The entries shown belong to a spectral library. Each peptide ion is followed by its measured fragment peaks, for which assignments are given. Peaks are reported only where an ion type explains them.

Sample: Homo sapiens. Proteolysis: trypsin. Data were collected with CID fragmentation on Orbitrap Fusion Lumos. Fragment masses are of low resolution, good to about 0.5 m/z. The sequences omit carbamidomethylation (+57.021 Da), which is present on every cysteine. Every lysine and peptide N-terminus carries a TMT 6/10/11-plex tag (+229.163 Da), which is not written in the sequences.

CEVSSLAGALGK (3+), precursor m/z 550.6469
1) 609.44 | 999 [b10^2+]
2) 433.35 | 420 [y2]
3) 637.78 | 178 [b11^2+]
4) 376.33 | 127 [y1]
5) 517.29 | 119 [b8^2+ or y9^2+]
6) 488.72 | 71 [b7^2+]
7) 434.36 | 49 [y2 isotope]
8) 546.39 | 40 [y3]
9) 618.34 | 34 [b3]
10) 453.20 | 22 [b6^2+]
Match probability: 0.99

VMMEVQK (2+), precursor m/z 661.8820
1) 653.11 | 999 [prec-18^2+]
2) 994.66 | 737 [y6]
3) 720.42 | 464 [b4]
4) 603.52 | 456 [y3]
5) 819.55 | 396 [b5]
6) 504.35 | 344 [y2]
7) 863.52 | 335 [y5]
8) 329.28 | 326 [b1]
9) 376.30 | 291 [y1]
10) 732.55 | 208 [y4]
11) 460.36 | 204 [b2]
12) 301.38 | 135 [a1]
13) 591.38 | 135 [b3]
14) 947.54 | 117 [b6]
15) 487.39 | 91 [y2-17]
16) 820.68 | 77 [b5 isotope]
17) 604.46 | 69 [y3 isotope]
18) 563.41 | 66 [a3]
Match probability: 0.99

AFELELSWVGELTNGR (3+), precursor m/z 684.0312
1) 653.11 | 999 [b9^2+]
2) 594.57 | 625 [b8-18^2+]
3) 746.39 | 613 [y7]
4) 853.20 | 396 [b13^2+]
5) 802.76 | 311 [b12^2+]
6) 747.35 | 242 [y7 isotope]
7) 447.24 | 210 [y4]
8) 603.46 | 158 [b8^2+]
9) 845.37 | 119 [y8]
10) 560.26 | 118 [y5 or y10^2+]
11) 346.21 | 116 [y3]
12) 846.53 | 80 [y8 isotope]
13) 1001.54 | 79 [b7-18]
14) 932.61 | 56 [b6]
15) 1002.48 | 55 [b7-18 isotope]
16) 819.50 | 42 [b5]
17) 875.47 | 37 [y15^2+]
18) 1019.59 | 36 [b7]
Match probability: 0.99